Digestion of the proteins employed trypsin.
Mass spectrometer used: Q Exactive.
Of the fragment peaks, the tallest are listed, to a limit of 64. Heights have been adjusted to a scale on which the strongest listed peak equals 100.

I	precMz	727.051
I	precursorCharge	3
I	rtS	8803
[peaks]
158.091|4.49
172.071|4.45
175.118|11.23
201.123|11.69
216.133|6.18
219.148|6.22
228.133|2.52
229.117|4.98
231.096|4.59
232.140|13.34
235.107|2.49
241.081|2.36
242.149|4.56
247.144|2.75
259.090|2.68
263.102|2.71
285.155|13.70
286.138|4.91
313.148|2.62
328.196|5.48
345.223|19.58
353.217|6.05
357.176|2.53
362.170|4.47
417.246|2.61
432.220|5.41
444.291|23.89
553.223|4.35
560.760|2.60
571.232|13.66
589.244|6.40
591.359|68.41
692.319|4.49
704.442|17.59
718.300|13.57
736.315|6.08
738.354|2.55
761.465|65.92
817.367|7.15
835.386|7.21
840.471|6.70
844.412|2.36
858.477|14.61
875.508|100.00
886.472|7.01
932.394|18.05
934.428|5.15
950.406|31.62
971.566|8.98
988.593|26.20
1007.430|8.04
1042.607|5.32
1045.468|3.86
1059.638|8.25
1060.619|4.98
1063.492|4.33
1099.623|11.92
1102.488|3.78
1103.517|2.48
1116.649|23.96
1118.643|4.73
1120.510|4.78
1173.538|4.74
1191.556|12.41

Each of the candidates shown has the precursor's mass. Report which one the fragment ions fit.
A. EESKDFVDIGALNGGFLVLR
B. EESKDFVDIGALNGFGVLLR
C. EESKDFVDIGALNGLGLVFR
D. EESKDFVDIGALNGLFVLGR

The answer is EESKDFVDIGALNGLFVLGR, option D. How many b and y ions match? 17 for A, 17 for B, 18 for C and 21 for D.

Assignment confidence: 99%
Peak assignments: 158.09 -> y1-NH3, 172.07 -> internal-NG, 175.12 -> y1, 201.12 -> internal-DI-CO, 216.13 -> internal-SK, 219.15 -> internal-FV-CO, 228.13 -> internal-LN, 229.12 -> internal-DI, 231.10 -> a2, 232.14 -> y2, 235.11 -> internal-DF-CO, 241.08 -> b2-H2O, 242.15 -> internal-IGA, 247.14 -> internal-FV, 259.09 -> b2, 263.10 -> internal-DF, 285.16 -> internal-LNG, 286.14 -> internal-DIG, 328.20 -> y3-NH3, 345.22 -> y3, 357.18 -> internal-DIGA, 362.17 -> internal-DFV, 417.25 -> internal-GLFV, 432.22 -> internal-NGLF, 444.29 -> y4, 560.76 -> b10++, 571.23 -> b5-H2O, 589.24 -> b5, 591.36 -> y5, 704.44 -> y6, 718.30 -> b6-H2O, 736.32 -> b6, 738.35 -> b14++, 761.47 -> y7, 817.37 -> b7-H2O, 835.39 -> b7, 858.48 -> y8-NH3, 875.51 -> y8, 932.39 -> b8-H2O, 950.41 -> b8, 971.57 -> y9-NH3, 988.59 -> y9, 1042.61 -> y10-NH3, 1059.64 -> y10, 1063.49 -> b9, 1099.62 -> y11-NH3, 1116.65 -> y11, 1120.51 -> b10, 1173.54 -> b11-H2O, 1191.56 -> b11